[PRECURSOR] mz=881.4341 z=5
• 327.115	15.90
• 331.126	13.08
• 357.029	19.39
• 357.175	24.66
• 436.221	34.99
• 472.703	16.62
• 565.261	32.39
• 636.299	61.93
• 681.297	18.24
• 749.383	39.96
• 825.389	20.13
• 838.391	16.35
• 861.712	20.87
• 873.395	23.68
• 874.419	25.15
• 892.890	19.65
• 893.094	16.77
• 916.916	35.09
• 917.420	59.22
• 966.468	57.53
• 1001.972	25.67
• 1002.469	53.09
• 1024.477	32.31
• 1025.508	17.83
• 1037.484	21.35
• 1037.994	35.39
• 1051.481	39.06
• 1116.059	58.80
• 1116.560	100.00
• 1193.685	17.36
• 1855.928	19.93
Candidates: not identified
Measured neutral mass: 4402.134 Da

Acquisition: Source species: Arabidopsis thaliana. Data acquired on Q Exactive.